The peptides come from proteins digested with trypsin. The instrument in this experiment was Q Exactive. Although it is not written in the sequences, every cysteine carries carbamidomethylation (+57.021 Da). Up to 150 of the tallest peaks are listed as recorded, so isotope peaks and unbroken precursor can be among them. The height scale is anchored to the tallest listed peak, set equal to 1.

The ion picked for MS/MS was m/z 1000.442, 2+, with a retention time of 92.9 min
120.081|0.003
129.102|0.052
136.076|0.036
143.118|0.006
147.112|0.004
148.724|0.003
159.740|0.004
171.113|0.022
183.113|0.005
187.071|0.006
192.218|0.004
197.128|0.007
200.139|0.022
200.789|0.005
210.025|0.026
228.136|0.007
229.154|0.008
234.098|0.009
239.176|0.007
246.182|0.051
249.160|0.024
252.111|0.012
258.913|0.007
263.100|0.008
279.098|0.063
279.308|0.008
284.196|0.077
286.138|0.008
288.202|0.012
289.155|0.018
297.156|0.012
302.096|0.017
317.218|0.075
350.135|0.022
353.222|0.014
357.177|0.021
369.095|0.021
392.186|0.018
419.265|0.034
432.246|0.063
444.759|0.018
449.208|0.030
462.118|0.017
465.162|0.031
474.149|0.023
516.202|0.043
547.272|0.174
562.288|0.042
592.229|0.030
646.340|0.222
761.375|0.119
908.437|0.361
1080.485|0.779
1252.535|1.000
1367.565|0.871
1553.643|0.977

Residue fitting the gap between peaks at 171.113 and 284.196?
Observed 113.083, residue mass 113.084, matched to leucine or isoleucine (L/I).

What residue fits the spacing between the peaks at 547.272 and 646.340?
Difference 99.068, in line with valine (V) (residue mass 99.068).

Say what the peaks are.
246.182 [y2], 317.218 [y3], 432.246 [y4], 547.272 [y5], 646.340 [y6], 761.375 [y7], 908.437 [y8], 1080.485 [y10], 1252.535 [y12], 1367.565 [y13], 171.113 [b2], 284.196 [b3], 562.288 [b5], 229.154 [y2-NH3], 143.118 [a2], 187.071 [int. DA], 200.139 [int. AK], 279.098 [int. YD], 302.096 [int. DAD], 350.135 [int. YDA], 465.162 [int. YDAD], 120.081 [imm. F], 136.076 [imm. Y]

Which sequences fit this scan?
LGIYDADGDGDFDVDDAKV
How sure: secure, 99%

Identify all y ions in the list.
y2, y3, y4, y5, y6, y7, y8, y10, y12 and y13.

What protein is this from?
Aspartyl/asparaginyl beta-hydroxylase (ASPH, Q12797), residues 87 to 105.

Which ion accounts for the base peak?
The peak at m/z 1252.535 is assigned to y12, which represents the last 12 residues (GDGDFDVDDAKV), charge 1+.